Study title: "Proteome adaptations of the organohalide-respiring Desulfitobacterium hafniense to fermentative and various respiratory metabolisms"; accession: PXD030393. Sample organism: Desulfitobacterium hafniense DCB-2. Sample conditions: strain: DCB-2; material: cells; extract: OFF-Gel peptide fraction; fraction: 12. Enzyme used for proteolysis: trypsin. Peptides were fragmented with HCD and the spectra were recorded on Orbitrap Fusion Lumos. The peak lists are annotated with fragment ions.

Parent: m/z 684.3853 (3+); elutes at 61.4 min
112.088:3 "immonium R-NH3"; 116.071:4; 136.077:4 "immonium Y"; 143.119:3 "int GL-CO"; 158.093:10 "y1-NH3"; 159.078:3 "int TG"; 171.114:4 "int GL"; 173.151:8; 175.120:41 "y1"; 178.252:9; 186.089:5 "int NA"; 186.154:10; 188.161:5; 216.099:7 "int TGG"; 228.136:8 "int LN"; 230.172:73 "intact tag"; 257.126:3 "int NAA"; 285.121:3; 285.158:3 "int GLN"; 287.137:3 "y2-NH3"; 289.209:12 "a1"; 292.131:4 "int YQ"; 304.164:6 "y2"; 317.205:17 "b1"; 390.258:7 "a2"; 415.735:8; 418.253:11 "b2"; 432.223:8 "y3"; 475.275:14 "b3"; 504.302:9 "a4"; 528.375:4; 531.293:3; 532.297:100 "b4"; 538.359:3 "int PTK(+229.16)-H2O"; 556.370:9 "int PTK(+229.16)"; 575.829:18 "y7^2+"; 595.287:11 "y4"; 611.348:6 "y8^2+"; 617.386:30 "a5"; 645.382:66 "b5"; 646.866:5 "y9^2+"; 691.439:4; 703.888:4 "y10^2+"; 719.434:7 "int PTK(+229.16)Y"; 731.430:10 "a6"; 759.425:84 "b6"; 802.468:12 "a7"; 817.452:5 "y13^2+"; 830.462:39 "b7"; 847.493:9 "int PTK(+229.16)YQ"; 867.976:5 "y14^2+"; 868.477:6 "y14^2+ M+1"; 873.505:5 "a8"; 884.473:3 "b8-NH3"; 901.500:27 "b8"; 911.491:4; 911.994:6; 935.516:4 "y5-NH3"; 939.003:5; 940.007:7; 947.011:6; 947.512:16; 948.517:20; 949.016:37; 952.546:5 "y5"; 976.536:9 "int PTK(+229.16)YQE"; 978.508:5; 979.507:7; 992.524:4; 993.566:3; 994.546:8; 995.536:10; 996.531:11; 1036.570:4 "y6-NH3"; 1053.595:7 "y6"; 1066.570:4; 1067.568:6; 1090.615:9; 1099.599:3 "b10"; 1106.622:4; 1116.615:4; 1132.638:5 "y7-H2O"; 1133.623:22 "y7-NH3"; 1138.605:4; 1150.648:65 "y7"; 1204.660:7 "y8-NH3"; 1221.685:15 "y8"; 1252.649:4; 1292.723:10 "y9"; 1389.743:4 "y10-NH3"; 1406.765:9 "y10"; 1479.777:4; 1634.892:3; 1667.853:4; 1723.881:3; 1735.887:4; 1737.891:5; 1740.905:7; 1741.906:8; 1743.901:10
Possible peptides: {"(+229.16)-STGGLNAAPTK(+229.16)YQER": "99%"}
Mods: a TMT 6/10/11-plex tag on the N-terminus and a TMT 6/10/11-plex tag on K11
Monoisotopic mass: 2050.1213 Da
Mass error: +6.2 ppm
Backbone bonds with an ion: 14 of 14
Protein match: Urocanate reductase (Dhaf_4309, B8FUP4)
Residues: 85-99
Measured neutral mass: 2050.134 Da